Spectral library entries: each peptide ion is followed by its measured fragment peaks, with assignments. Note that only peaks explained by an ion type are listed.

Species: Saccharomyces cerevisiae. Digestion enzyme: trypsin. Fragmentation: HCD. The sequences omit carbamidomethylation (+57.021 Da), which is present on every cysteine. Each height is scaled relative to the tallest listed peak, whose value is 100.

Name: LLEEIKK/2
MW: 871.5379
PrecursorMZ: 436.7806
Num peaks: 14
84.081 11 immonium K-17
86.097 100 immonium L/I
129.103 23 y1-18
130.087 8 y1-17
147.114 12 y1
199.183 16 a2
227.178 3 b2
275.211 5 y2
372.181 5 int. LEE
388.296 3 y3
517.340 2 y4
628.372 2 y5-18
646.383 10 y5
759.467 7 y6
Confidence: 0.99

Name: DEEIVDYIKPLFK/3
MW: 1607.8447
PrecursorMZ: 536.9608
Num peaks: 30
102.056 29 immonium E
120.082 19 immonium F
129.103 27 y1-18
130.087 12 y1-17
136.077 20 immonium Y
147.114 17 y1
217.084 100 a2
245.079 49 b2
294.184 13 y2
328.190 7 int. IVD
354.170 7 int. EEI-18
358.217 8 int. PLF
372.180 10 int. EEI
374.123 18 b3
378.169 10 int. VDY
454.789 22 y7(2+)
486.311 12 y4-18
504.323 45 y4
512.303 37 y8(2+)
561.837 43 y9(2+)
618.379 14 y10(2+)
618.880 17 y10(2+) iso1
632.419 23 y5
673.897 16 y11-18(2+)
682.903 8 y11(2+)
683.402 11 y11(2+) iso1
745.503 20 y6
908.571 17 y7
1023.595 42 y8
1122.664 13 y9
Confidence: 0.99

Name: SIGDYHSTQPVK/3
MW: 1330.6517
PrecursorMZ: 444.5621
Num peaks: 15
101.072 6 immonium Q
110.072 13 immonium H
129.103 32 y1-18
130.087 22 y1-17
136.077 15 immonium Y
147.114 45 y1
173.130 100 a2
183.115 5 b2-18
201.126 10 b2
230.152 13 a3
246.184 5 y2
343.238 13 y3
398.724 11 y7(2+)
480.256 6 y8(2+)
566.282 13 y10(2+)
Confidence: 0.99

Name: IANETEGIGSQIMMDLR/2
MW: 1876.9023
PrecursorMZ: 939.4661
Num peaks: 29
159.078 6 int. EG-28
175.120 11 y1
185.130 10 b2
186.089 7 int. AN
187.073 8 int. EG
226.085 6 int. NE-18
244.095 14 int. NE
258.147 11 int. IGS
288.206 53 y2
299.174 15 b3
327.133 9 int. NET-18
345.144 13 int. NET
357.181 6 int. EGIG
386.208 6 y3-17
403.234 10 y3
428.218 7 b4
534.277 10 y4
665.318 20 y5
697.320 6 b7-18
698.307 8 b7-17
715.331 11 b7
778.402 10 y6
906.462 7 y7
993.493 19 y8
1050.516 100 y9
1163.601 14 y10
1220.622 51 y11
1349.665 24 y12
1450.716 22 y13
Confidence: 0.99